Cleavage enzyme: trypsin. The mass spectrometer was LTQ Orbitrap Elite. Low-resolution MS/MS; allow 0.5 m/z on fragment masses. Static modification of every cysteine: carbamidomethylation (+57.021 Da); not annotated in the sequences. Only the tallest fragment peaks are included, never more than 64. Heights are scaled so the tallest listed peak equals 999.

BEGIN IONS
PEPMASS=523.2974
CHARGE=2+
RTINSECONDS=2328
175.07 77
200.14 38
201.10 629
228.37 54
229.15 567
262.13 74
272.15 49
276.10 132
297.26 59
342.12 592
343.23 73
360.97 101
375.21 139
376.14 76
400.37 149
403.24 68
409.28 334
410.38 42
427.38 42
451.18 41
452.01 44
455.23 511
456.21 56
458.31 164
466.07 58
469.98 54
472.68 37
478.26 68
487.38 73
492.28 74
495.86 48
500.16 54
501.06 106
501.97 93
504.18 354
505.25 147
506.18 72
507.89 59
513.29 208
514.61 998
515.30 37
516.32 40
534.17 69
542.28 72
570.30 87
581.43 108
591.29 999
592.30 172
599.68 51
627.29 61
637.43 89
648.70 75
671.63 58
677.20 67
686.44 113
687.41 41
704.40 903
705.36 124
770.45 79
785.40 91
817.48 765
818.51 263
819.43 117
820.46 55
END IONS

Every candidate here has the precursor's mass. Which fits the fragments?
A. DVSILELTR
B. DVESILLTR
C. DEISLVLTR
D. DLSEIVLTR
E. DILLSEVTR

DILLSEVTR (E).

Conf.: 99%
Peak assignments:
591.29: y5
514.61: parent-H2O^2
704.40: y6
817.48: y7
201.10: a2
342.12: b3
229.15: b2
455.23: b4
504.18: y4
409.28: y7^2
818.51: y7 M+1
592.30: y5 M+1
400.37: y7-H2O^2
505.25: y4 M+1
375.21: y3
276.10: y2
705.36: y6 M+1
686.44: y6-H2O
770.45: b7
175.07: y1
542.28: b5
456.21: b4 M+1